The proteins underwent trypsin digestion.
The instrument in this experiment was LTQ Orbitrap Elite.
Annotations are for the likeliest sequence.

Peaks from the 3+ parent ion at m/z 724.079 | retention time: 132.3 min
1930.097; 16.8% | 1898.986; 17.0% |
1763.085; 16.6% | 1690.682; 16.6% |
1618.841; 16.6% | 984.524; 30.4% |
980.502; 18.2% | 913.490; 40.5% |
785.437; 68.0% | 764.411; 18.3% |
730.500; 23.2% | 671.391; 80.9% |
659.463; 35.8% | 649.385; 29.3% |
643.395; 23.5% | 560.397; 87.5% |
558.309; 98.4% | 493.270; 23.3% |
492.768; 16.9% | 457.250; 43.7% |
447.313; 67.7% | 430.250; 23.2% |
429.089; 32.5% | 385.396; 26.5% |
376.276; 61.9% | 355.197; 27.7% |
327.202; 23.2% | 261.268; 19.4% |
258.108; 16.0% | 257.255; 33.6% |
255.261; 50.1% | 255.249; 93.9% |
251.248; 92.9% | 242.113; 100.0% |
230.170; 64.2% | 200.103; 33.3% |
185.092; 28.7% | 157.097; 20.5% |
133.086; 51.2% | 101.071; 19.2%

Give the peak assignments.
376.276  y1 +K[TMT6plex]
447.313  y2 +A
560.397  y3 +L
659.463  y4 +V
730.500  y5 +A
430.250  b2 +[TMT6plex]-AE
558.309  b3 +Q
671.391  b4 +I
785.437  b5 +N
913.490  b6 +Q
984.524  b7 +A
643.395  a4
200.103  internal-AAG
258.108  internal-AGE
101.071  Q immonium
230.170  intact tag

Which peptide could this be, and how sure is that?
[TMT6plex]-AEQINQAAGEAQAVLAK[TMT6plex]
Confidence: 0.99

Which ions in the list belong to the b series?
b2, b3, b4, b5, b6 and b7.

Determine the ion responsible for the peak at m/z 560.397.
For m/z 560.397, the assignment is y3: the last 3 residues (LAK), charge 1+.